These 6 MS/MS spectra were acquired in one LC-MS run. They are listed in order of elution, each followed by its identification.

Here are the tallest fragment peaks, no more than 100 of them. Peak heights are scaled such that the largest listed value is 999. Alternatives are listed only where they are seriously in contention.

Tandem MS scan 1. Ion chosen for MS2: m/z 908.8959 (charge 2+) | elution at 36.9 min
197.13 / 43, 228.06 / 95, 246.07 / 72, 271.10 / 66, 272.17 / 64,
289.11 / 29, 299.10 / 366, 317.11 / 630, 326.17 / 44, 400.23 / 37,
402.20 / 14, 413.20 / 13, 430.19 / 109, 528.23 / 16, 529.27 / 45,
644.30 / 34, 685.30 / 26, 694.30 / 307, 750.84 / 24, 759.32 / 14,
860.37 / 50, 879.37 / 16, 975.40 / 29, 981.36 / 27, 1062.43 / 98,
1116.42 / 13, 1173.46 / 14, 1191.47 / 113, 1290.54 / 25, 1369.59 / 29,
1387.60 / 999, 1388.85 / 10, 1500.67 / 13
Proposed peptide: (carb)-DSAIPVESDTDDEGAPR (near certain)
Calculated mass: 1815.7759 Da
Ion assignments: 272.17 is y2; 400.23 is y4; 529.27 is y5; 644.30 is y6; 759.32 is y7; 860.37 is y8; 975.40 is y9; 1062.43 is y10; 1191.47 is y11; 1290.54 is y12; 1387.60 is y13; 694.30 is y13++; 1500.67 is y14; 750.84 is y14++; 246.07 is b2; 317.11 is b3; 430.19 is b4; 1173.46 is y11-H2O; 1369.59 is y13-H2O; 685.30 is y13-H2O++; 228.06 is b2-H2O; 299.10 is b3-H2O; 289.11 is a3; 402.20 is a4; 197.13 is PV internal; 326.17 is PVE internal; 413.20 is PVES internal; 528.23 is PVESD internal

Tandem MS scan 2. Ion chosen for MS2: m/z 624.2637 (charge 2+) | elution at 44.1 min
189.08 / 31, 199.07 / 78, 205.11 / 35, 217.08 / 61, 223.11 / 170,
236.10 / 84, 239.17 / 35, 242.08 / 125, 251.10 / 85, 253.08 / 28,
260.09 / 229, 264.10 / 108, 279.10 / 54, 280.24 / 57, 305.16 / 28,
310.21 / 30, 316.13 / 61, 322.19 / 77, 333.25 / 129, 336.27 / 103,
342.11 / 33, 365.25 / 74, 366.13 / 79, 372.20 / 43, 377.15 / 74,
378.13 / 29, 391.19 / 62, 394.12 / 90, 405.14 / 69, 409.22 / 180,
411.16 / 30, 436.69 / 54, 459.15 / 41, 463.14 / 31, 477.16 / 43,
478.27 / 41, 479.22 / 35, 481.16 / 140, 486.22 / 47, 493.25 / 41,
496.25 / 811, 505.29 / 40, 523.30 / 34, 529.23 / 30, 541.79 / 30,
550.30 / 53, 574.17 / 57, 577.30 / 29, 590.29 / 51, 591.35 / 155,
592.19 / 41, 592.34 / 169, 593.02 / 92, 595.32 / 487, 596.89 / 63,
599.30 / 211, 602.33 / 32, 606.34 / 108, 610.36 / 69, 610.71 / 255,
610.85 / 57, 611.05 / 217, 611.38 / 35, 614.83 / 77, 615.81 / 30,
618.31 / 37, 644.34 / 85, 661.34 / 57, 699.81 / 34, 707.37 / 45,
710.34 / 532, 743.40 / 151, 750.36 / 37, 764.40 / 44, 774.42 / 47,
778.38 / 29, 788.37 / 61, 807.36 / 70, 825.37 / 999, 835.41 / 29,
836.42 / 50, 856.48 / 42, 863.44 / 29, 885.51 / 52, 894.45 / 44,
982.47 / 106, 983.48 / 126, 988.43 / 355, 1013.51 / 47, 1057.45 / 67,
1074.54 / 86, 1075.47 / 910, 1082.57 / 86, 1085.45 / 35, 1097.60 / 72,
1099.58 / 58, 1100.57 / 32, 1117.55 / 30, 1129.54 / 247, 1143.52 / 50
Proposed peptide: (carb)-ESYDDVSSFR (near certain)
Calculated mass: 1246.5102 Da
Ion assignments: 322.19 is y2; 409.22 is y3; 496.25 is y4; 595.32 is y5; 710.34 is y6; 825.37 is y7; 988.43 is y8; 1075.47 is y9; 260.09 is b2; 305.16 is y2-NH3; 479.22 is y4-NH3; 807.36 is y7-H2O; 1057.45 is y9-H2O; 529.23 is y9-H2O++; 242.08 is b2-H2O; 405.14 is b3-H2O; 223.11 is SY-CO internal; 251.10 is SY internal; 279.10 is YD internal; 366.13 is SYD internal; 394.12 is YDD internal; 481.16 is SYDD internal

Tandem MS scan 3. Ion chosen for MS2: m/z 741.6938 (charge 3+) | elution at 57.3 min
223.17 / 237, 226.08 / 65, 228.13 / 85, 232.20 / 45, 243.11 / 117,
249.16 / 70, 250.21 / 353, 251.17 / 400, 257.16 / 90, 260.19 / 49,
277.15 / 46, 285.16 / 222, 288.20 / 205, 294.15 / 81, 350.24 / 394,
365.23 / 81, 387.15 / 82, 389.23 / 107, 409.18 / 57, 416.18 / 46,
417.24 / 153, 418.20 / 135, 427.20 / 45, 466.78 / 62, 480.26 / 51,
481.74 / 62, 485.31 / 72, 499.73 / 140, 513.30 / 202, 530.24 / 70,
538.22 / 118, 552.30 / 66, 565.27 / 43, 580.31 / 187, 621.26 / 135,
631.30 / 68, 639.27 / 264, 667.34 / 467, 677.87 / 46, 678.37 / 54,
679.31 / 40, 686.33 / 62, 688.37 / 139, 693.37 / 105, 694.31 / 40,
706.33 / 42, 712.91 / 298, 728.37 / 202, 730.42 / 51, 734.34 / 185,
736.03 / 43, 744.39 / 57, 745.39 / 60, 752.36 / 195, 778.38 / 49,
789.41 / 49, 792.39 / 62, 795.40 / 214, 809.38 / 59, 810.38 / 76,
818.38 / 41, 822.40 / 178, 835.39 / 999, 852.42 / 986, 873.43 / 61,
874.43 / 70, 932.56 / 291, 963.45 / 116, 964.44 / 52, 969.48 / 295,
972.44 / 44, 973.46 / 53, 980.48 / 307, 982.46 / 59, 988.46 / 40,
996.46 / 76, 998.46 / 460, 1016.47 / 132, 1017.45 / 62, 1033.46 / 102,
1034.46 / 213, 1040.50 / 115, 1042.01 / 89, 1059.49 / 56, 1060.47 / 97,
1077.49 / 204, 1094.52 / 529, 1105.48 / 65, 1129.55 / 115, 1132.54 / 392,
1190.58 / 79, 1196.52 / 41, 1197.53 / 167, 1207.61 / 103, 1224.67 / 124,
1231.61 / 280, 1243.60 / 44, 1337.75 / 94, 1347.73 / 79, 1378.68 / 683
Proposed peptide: (carb)-LHDETLTYLNQGQSYEIR (near certain)
Calculated mass: 2222.0604 Da
Ion assignments: 288.20 is y2; 417.24 is y3; 580.31 is y4; 667.34 is y5; 795.40 is y6; 852.42 is y7; 980.48 is y8; 1094.52 is y9; 1207.61 is y10; 294.15 is b2; 409.18 is b3; 538.22 is b4; 639.27 is b5; 752.36 is b6; 427.20 is b7++; 1016.47 is b8; 1129.55 is b9; 565.27 is b9++; 1243.60 is b10; 686.33 is b11++; 778.38 is y6-NH3; 963.45 is y8-NH3; 481.74 is y8-H2O++; 1077.49 is y9-NH3; 1190.58 is y10-NH3; 621.26 is b5-H2O; 734.34 is b6-H2O; 835.39 is b7-H2O; 418.20 is b7-H2O++; 998.46 is b8-H2O; 499.73 is b8-H2O++; 706.33 is b12-NH3++; 228.13 is LN internal; 243.11 is NQ internal; 249.16 is YL-CO internal; 277.15 is YL internal

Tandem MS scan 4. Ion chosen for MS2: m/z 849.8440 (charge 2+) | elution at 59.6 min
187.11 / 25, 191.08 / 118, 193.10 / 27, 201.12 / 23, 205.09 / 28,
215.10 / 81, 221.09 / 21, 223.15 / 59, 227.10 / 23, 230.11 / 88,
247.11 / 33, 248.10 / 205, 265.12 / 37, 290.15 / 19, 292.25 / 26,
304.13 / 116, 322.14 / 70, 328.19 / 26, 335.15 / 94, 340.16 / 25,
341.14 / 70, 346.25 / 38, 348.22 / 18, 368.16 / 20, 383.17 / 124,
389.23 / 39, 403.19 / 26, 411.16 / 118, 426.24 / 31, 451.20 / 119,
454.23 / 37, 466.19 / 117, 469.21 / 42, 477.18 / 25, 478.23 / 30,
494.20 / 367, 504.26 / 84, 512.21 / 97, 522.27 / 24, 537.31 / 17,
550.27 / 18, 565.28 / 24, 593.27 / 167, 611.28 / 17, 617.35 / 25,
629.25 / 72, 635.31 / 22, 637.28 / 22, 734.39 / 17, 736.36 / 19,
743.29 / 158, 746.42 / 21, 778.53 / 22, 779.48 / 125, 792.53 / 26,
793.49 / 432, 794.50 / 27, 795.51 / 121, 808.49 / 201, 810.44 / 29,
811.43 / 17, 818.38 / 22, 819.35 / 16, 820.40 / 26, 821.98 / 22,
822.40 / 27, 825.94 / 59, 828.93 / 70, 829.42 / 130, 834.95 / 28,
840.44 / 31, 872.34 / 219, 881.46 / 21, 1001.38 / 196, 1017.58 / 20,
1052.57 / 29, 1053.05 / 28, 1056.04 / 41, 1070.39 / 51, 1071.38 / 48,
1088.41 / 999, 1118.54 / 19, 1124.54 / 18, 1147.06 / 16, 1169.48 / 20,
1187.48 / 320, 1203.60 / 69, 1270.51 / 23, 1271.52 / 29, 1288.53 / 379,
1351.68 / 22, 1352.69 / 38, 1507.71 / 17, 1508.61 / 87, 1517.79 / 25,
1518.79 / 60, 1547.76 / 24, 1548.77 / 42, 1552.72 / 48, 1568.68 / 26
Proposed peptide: (carb)-FGYTVSEENYMC(cam)R (near certain)
Calculated mass: 1697.6814 Da
Ion assignments: 335.15 is y2; 466.19 is y3; 629.25 is y4; 743.29 is y5; 872.34 is y6; 1001.38 is y7; 1088.41 is y8; 1187.48 is y9; 1288.53 is y10; 1508.61 is y12; 191.08 is b1; 248.10 is b2; 411.16 is b3; 512.21 is b4; 611.28 is b5; 1070.39 is y8-H2O; 1071.38 is y8-NH3; 1169.48 is y9-H2O; 1270.51 is y10-H2O; 494.20 is b4-H2O; 593.27 is b5-H2O; 383.17 is a3; 187.11 is VS internal; 193.10 is GY-CO internal; 201.12 is TV internal; 221.09 is GY internal; 247.11 is YT-H2O internal; 265.12 is YT internal; 304.13 is GYT-H2O internal; 322.14 is GYT internal; 1271.52 is y10-H2O isotope

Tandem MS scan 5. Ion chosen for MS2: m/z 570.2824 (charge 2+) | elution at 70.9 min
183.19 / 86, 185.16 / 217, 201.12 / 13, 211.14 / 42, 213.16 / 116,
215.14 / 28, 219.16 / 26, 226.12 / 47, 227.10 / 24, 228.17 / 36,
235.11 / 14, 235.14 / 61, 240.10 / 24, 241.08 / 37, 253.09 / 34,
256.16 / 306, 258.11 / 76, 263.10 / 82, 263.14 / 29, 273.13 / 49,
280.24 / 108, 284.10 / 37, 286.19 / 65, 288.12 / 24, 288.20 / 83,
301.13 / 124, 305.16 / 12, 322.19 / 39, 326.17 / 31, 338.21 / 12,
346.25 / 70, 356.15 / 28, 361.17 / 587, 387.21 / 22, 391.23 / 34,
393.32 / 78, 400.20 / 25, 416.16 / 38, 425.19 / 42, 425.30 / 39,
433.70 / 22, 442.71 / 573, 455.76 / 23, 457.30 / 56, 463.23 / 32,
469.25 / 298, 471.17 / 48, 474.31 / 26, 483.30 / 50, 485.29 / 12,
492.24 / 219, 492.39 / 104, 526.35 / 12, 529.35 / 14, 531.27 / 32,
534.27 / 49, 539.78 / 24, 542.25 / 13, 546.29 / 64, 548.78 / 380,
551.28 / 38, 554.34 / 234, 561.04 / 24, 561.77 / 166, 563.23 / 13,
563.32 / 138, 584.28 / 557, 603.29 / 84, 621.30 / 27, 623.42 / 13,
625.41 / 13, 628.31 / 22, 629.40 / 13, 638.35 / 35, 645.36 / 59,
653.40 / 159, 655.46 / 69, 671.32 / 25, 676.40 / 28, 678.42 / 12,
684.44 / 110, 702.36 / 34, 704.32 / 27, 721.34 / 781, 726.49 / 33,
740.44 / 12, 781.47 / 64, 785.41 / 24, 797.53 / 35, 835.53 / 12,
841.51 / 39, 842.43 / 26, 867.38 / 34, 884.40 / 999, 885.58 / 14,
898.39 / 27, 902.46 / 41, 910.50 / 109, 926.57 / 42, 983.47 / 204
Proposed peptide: (carb)-LVYHDFFR (near certain)
Calculated mass: 1138.5560 Da
Ion assignments: 322.19 is y2; 469.25 is y3; 584.28 is y4; 721.34 is y5; 361.17 is y5++; 884.40 is y6; 442.71 is y6++; 983.47 is y7; 492.24 is y7++; 256.16 is b2; 671.32 is b5; 305.16 is y2-NH3; 704.32 is y5-NH3; 867.38 is y6-NH3; 433.70 is y6-H2O++; 228.17 is a2; 391.23 is a3; 561.77 is precursor-NH3++; 235.11 is DF-CO internal; 235.14 is VY-CO internal; 253.09 is HD internal; 263.10 is DF internal; 263.14 is VY internal; 273.13 is YH-CO internal; 301.13 is YH internal; 400.20 is VYH internal; 416.16 is YHD internal

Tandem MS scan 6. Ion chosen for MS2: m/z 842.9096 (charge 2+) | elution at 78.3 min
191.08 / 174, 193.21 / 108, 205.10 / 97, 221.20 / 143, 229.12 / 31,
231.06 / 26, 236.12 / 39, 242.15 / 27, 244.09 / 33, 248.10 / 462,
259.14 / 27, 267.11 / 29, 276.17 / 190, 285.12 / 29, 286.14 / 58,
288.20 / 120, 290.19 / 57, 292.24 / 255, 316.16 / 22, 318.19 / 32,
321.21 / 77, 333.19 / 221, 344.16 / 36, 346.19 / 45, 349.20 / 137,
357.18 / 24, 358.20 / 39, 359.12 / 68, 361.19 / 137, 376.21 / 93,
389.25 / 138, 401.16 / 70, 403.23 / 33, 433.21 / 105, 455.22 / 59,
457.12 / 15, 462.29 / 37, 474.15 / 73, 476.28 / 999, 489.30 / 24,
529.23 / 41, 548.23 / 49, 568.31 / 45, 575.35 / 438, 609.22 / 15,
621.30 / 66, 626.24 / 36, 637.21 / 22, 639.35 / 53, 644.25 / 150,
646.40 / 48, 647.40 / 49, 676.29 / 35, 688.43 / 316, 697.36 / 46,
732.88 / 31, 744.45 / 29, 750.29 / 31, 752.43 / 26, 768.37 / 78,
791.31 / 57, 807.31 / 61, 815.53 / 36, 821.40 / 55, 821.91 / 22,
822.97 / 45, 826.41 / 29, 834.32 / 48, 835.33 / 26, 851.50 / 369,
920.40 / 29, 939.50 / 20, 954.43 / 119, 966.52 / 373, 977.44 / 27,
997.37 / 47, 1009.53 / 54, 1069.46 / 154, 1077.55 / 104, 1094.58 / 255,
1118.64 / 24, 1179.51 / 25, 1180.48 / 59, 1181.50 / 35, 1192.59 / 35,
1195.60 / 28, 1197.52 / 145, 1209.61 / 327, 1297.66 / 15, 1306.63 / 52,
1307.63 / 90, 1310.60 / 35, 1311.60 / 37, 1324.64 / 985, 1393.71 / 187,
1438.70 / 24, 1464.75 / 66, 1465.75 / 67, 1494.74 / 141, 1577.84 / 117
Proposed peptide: (carb)-FGIDDQDYLVSLTR (near certain)
Calculated mass: 1683.8104 Da
Ion assignments: 276.17 is y2; 389.25 is y3; 476.28 is y4; 575.35 is y5; 688.43 is y6; 851.50 is y7; 966.52 is y8; 1094.58 is y9; 1209.61 is y10; 1324.64 is y11; 1494.74 is y13; 191.08 is b1; 248.10 is b2; 361.19 is b3; 259.14 is y2-NH3; 1077.55 is y9-NH3; 1192.59 is y10-NH3; 1306.63 is y11-H2O; 333.19 is a3; 229.12 is ID internal; 231.06 is DD internal; 244.09 is DQ internal; 286.14 is GID internal; 359.12 is DDQ internal; 401.16 is GIDD internal; 474.15 is DDQD internal

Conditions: This sample is of Homo sapiens origin. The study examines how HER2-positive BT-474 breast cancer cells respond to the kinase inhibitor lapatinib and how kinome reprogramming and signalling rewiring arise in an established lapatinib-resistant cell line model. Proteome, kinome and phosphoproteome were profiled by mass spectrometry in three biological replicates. Digestion of the proteins employed trypsin. The fragmentation method was HCD.